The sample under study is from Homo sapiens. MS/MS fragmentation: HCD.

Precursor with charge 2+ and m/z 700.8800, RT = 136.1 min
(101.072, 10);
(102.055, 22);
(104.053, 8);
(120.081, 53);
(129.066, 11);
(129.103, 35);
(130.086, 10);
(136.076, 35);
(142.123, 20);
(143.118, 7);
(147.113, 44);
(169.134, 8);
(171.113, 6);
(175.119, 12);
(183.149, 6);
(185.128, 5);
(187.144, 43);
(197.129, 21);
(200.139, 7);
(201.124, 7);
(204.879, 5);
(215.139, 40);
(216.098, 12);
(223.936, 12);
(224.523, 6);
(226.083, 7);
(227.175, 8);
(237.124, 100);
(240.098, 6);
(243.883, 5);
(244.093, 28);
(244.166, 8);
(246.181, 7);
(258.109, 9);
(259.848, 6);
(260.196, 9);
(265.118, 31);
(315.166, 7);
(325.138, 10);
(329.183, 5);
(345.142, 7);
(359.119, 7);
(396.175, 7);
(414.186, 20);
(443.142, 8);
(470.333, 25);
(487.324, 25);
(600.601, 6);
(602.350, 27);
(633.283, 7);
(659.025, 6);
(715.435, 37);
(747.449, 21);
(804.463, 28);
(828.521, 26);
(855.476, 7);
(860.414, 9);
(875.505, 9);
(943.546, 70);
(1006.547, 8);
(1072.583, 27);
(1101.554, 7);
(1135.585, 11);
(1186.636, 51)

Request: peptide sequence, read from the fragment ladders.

Precursor m/z 700.8800 at 2+ works out to 1399.745 Da neutral mass.

y series, read from the C-terminus, beginning at water plus a proton (19.018):
y1 147.113: +128.095 = K
y2 246.181: +99.068 = V
y4 487.324: +241.143 = tentatively L/I + Q, order unknown
y5 602.350: +115.026 = D
y6 715.435: +113.085 = L/I
y7 828.521: +113.086 = L/I
y8 943.546: +115.025 = D
y9 1072.583: +129.037 = E
y10 1186.636: +114.053 = N
Last y -> MH+ (whole peptide): 214.12 = tentatively L/I + T, order unknown

The b series goes from the N-terminus, and its starting value is a proton (1.007):
b2 215.139: +214.132 = tentatively L/I + T, order unknown
b3 329.183: +114.044 = N

Putting the steps together: {214.132}NEDLLD{241.143}VK. This is not a full sequence. Mass does not tell L from I, so L stands for either.

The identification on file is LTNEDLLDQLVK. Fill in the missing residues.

214.132 = LT (calculated 214.132)
241.143 = QL (calculated 241.143)
Peptide mass: 1399.756 Da (calculated).

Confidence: very likely
Fragment assignments: 101.072 is imm. Q; 102.055 is imm. E; 129.103 is y_1-H2O; 130.086 is y_1-NH3; 147.113 is y_1; 187.144 is a_2; 197.129 is b_2-H2O; 215.139 is b_2; 246.181 is y_2; 329.183 is b_3; 345.142 is internal TNE; 359.119 is internal NED; 487.324 is y_4; 602.350 is y_5; 715.435 is y_6; 828.521 is y_7; 943.546 is y_8; 1072.583 is y_9; 1186.636 is y_10